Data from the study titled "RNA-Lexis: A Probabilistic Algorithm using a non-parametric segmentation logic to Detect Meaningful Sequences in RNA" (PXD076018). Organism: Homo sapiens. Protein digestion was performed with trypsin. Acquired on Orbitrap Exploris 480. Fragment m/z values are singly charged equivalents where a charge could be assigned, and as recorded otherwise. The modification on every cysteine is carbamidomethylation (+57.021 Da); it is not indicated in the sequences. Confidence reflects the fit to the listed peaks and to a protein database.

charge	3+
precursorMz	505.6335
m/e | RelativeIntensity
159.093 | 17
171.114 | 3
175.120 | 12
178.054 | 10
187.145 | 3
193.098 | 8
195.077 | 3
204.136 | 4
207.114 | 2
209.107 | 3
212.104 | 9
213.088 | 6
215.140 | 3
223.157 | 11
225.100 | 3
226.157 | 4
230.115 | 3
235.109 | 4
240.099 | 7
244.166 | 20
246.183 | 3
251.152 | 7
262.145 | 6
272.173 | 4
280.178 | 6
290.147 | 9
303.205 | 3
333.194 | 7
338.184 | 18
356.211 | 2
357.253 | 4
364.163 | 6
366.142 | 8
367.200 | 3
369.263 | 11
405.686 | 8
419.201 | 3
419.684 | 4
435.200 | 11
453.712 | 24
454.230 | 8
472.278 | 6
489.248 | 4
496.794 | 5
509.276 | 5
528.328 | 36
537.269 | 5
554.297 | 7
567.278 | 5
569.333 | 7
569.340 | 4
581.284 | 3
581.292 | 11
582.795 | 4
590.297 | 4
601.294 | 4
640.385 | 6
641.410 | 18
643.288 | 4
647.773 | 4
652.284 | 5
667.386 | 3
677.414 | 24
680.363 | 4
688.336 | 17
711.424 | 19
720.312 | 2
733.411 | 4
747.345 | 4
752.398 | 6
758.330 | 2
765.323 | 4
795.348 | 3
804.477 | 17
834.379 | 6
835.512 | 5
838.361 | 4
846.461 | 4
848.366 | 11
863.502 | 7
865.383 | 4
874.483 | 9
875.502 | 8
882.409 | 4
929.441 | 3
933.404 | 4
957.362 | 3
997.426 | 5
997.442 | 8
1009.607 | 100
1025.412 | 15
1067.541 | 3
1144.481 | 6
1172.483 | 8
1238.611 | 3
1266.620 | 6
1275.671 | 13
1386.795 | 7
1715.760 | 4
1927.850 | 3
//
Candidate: KANVNLAYLGAKPR
P(correct): 99%
Modifications: none
Chemical formula: C68H115N21O18
Monoisotopic mass: 1513.8729 Da
Precursor neutral mass: 1513.879 Da
Residues the ladder does not order: A2-L6, G10-K12
Peak annotations: y5 at 528.328, b7 at 711.424, y6 at 641.410, y7 at 804.477, y1 at 175.120, b8 at 874.483, y13 at 1386.795, b6 at 640.385, y2 at 272.173, b7++ at 356.211